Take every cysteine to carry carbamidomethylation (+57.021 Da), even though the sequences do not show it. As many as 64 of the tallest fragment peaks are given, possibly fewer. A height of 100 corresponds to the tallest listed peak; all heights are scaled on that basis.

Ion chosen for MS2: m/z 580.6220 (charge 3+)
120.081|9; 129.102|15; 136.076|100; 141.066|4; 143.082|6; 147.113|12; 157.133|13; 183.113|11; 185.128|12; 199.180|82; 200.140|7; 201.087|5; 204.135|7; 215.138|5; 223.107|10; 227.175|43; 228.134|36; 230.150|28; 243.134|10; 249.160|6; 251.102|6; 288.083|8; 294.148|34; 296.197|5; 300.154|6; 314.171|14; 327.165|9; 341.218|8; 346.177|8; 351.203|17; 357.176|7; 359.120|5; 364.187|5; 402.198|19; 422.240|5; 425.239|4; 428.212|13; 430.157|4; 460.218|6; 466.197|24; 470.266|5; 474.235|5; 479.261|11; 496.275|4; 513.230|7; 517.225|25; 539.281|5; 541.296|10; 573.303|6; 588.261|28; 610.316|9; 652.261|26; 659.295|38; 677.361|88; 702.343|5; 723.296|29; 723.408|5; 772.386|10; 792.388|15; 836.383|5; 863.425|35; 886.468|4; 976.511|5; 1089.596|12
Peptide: LNLEAISYLAADGDM[Oxidation]K 0.99
Modifications: oxidation on M15
Elemental formula: C75H122N18O27S
Monoisotopic mass: 1738.8448 Da
Error: -0.3 ppm
Matched intensity: 51%
Cleavages seen: 9 of 15
Assignments:
- 147.113: y(1)
- 294.148: y(2)
- 466.197: y(4)
- 652.261: y(6)
- 723.296: y(7)
- 836.383: y(8)
- 228.134: b(2)
- 341.218: b(3)
- 541.296: b(5)
- 129.102: y(1)-H2O
- 230.150: y(2)-CH4SO
- 402.198: y(4)-CH4SO
- 517.225: y(5)-CH4SO
- 588.261: y(6)-CH4SO
- 659.295: y(7)-CH4SO
- 772.386: y(8)-CH4SO
- 723.408: b(7)-H2O
- 886.468: b(8)-H2O
- 200.140: a(2)
- 288.083: DGD internal
- 314.171: LEA internal
- 346.177: ISY-H2O internal
- 357.176: NLE internal
- 359.120: ADGD internal
- 364.187: ISY internal
- 428.212: NLEA internal
- 136.076: Y immonium

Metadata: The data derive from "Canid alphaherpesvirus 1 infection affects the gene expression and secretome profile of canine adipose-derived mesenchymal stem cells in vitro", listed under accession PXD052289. Biological source: Canis lupus familiaris. The study asks how infection with canid alphaherpesvirus 1 changes canine adipose-derived mesenchymal stem cells. Cells from six donor dogs were left uninfected or infected, and the proteins they secreted into serum-free medium over 48 hours were profiled by label-free LC-MS/MS. Sample conditions: material: secretome (conditioned medium) of adipose-derived mesenchymal stem cells; medium: DMEM low glucose. Protein digestion was performed with trypsin. Run on Q Exactive Plus.